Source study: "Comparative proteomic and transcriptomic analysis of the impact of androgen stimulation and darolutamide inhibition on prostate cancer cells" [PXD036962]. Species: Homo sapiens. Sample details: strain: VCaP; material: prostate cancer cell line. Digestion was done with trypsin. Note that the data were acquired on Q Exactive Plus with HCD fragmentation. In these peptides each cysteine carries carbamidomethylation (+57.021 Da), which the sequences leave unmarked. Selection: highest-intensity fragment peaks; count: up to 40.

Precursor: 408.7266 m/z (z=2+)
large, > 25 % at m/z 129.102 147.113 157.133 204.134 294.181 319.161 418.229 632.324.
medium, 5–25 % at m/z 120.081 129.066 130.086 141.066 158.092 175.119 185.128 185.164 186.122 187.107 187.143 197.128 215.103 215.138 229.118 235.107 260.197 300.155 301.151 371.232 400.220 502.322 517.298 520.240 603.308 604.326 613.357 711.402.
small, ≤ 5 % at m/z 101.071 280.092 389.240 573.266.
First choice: ALDVVDGK
Match probability: 99%
Other candidates: nothing close
PTMs: none
Calculated mass: 815.4389 Da
Precursor mass error: -0.3 ppm
Bonds covered: 6 of 7
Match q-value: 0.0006
From protein: Beta/gamma crystallin domain-containing protein 1 (CRYBG1, Q9Y4K1)
Taxon: Homo sapiens
Interpreted peaks: 129.102 y1-H2O, 130.086 y1-NH3, 147.113 y1, 157.133 a2, 185.128 b2, 186.122 y2-H2O, 187.107 y2-NH3, 204.134 y2, 215.103 int. DV, 229.118 int. LD, 300.155 b3, 301.151 y3-H2O, 319.161 y3, 400.220 y4-H2O, 418.229 y4, 517.298 y5, 632.324 y6